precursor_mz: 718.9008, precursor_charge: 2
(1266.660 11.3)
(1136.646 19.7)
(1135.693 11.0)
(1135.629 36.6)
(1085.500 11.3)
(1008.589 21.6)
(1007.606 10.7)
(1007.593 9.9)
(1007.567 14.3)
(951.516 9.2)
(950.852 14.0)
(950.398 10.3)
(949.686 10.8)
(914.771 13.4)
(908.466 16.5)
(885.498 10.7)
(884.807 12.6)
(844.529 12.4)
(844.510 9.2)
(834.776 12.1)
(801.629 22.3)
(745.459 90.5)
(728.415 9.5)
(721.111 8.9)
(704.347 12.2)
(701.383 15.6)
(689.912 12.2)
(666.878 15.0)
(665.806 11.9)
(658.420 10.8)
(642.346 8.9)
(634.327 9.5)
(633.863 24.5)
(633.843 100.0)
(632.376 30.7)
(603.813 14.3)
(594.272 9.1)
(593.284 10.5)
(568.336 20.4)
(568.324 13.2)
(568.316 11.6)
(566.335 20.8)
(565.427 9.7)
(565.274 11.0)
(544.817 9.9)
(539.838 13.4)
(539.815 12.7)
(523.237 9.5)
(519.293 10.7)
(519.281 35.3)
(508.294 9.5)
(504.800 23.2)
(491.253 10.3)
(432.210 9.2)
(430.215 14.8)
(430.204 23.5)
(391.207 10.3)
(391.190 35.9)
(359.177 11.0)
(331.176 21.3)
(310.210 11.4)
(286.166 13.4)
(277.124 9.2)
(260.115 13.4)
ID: AVMGAYVLLKRES, probability 99%
Calculated monoisotopic mass: 1435.7857 Da
Precursor error: +0.9 ppm
Backbone bonds with an ion: 9 of 12
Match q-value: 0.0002
Protein's organism: Mus musculus
Measured neutral mass: 1435.787 Da
Order not fixed by the main ion series: A1-V2, R11-S13
Peak labels: 359.177 (b4); 391.190 (y3); 430.215 (b5); 519.293 (y4); 539.815 (y9++); 568.324 (y10++); 593.284 (b6); 632.376 (y5); 633.843 (y11++); 745.459 (y6); 844.529 (y7); 1007.593 (y8); 1135.629 (y10)

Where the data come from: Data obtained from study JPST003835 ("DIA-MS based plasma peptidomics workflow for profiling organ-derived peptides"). The sample was sourced from Mus musculus. Conditions of this sample: material: cerebellum; extract: endogenous peptide extract. No enzymatic digestion preceded the measurement of these peptides. MS used: timsTOF HT.